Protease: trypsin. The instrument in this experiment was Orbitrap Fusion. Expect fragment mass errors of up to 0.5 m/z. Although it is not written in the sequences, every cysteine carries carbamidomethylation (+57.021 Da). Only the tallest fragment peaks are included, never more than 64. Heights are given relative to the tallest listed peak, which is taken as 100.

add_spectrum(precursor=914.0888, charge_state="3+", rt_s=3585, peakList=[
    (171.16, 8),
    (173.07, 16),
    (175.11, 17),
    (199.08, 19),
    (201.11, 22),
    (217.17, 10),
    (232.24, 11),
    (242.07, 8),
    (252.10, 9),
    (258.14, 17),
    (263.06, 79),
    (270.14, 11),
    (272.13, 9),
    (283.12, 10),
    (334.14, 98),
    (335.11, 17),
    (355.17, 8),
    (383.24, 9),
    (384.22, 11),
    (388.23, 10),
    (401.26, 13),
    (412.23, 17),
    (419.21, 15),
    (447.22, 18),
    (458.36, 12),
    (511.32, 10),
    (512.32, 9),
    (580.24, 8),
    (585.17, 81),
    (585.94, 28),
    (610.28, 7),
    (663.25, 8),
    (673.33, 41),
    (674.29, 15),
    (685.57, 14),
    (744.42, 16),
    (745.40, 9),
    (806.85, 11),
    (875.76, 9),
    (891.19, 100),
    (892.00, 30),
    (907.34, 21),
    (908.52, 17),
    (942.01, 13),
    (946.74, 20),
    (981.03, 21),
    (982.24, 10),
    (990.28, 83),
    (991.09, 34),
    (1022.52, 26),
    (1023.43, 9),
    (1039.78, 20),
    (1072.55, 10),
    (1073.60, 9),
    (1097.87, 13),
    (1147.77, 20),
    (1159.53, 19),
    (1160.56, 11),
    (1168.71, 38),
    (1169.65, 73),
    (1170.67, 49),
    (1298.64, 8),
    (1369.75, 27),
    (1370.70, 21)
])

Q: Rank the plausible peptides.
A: M[Oxidation]DAITDVPTPANEPIHDYAPGSQER, firm, 99%

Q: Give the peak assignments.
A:
y1: 175.11
y6: 673.33
y7: 744.42
y8: 907.34
y9: 1022.52
y10: 1159.53
y10 2+: 580.24
y12: 1369.75
y12 2+: 685.57
y14 2+: 806.85
y16 2+: 891.19
y18 2+: 990.28
y19 2+: 1039.78
y21 2+: 1147.77
b2: 263.06
b3: 334.14
b4: 447.22
b6: 663.25
y18-H2O 2+: 981.03
a4: 419.21
y6 13C: 674.29
y7 13C: 745.40
y9 13C: 1023.43
y10 13C: 1160.56
y12 13C: 1370.70

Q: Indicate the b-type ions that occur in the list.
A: b2, b3, b4 and b6.